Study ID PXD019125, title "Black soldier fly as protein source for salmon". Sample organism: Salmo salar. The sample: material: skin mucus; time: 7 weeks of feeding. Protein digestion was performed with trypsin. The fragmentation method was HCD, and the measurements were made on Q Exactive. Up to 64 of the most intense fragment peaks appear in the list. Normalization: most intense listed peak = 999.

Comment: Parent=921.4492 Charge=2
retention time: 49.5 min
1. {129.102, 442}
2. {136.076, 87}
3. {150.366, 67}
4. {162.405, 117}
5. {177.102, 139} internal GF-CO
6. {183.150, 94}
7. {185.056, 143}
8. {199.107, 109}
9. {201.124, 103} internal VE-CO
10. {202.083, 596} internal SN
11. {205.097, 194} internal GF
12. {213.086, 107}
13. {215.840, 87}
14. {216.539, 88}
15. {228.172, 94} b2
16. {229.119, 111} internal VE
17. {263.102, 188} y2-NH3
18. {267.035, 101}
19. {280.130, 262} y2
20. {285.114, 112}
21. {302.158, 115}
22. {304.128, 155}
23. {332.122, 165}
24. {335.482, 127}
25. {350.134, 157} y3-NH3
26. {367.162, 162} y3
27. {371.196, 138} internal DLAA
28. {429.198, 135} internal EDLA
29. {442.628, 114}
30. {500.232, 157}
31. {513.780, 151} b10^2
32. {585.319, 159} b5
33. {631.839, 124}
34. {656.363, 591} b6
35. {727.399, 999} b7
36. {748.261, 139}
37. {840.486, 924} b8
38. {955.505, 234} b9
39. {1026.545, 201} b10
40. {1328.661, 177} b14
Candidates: {"KVEDLAAIDASSAGFSNF": 0.99}
Mods: none | Error: -0.3 ppm | Backbone bonds with an ion: 10 of 17 | Peptide ends: one end was not made by the enzyme | Residues the ladder does not order: K1-V2, E3-L5, S11-G14, N17-F18